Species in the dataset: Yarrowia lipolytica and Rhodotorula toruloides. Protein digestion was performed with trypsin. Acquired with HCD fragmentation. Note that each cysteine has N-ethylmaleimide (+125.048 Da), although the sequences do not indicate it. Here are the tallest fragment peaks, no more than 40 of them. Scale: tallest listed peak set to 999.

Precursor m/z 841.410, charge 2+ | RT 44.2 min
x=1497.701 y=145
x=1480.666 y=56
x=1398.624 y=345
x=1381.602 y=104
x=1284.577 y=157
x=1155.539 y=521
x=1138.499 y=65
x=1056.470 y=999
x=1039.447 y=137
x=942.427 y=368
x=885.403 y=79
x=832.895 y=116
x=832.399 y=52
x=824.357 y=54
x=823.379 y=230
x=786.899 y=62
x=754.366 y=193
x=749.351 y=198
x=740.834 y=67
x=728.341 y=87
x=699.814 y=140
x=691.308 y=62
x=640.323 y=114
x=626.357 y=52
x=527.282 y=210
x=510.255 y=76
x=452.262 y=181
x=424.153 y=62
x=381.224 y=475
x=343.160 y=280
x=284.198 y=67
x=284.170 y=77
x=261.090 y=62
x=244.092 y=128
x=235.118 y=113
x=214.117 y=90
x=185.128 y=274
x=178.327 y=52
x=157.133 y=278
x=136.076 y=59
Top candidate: AIVNEVNGMNGMAPHK [99%]
Calculated monoisotopic mass: 1680.8076 Da
Cleavages seen: 12 of 15
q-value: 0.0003
What each peak is:
1056.470 → y10
1155.539 → y11
381.224 → y3
942.427 → y9
343.160 → int(VNE)
157.133 → a2
185.128 → b2
527.282 → b5
749.351 → y14++
754.366 → y7
452.262 → y4
1284.577 → y12
1497.701 → y14
699.814 → y13++
1039.447 → y10-NH3
244.092 → int(NE)
832.895 → prec-NH3++
640.323 → y6
235.118 → int(PH)
1381.602 → b14-NH3
214.117 → int(VN)
885.403 → y8
284.170 → y2
510.255 → b5-NH3
740.834 → y14-NH3++
284.198 → b3
1138.499 → y11-NH3
691.308 → y13-NH3++
1480.666 → y14-NH3
832.399 → prec-H2O++
626.357 → b6